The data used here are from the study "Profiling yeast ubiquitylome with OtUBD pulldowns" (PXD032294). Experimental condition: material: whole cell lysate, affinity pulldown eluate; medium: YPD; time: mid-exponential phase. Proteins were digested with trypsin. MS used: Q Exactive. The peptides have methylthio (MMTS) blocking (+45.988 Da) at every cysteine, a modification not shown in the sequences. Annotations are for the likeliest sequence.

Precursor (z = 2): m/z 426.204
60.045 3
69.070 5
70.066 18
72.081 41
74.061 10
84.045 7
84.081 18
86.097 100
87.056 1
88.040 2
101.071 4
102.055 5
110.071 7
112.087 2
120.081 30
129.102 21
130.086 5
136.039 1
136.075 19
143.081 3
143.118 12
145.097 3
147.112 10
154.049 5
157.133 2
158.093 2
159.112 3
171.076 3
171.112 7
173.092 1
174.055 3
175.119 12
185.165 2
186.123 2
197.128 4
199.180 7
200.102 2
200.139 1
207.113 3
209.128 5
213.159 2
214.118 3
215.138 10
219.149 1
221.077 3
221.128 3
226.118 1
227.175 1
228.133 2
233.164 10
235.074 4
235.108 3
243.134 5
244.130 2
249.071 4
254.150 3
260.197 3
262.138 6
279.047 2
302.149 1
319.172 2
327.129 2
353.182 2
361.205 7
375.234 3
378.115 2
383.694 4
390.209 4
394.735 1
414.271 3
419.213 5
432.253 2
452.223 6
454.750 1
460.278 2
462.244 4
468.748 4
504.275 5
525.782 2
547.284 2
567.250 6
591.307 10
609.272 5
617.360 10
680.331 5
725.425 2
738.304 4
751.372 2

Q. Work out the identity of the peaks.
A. 72.081 (V immonium), 84.045 (E-H2O immonium), 84.081 (K-NH3 immonium), 86.097 (L/I immonium), 88.040 (D immonium), 102.055 (E immonium), 129.102 (y1-H2O), 130.086 (y1-NH3), 147.112 (y1), 215.138 (a2), 243.134 (b2), 244.130 (y2-H2O), 262.138 (y2), 361.205 (y3), 378.115 (int(ECV)), 460.278 (y4), 609.272 (y5), 738.304 (y6)

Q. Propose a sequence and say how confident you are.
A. IECVVDK, 99%

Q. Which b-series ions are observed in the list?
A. b2.

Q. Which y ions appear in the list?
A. y1, y2, y3, y4, y5 and y6.

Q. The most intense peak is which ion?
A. m/z 86.097: L/I immonium, the immonium ion of leucine or isoleucine.

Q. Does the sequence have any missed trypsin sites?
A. No site was missed.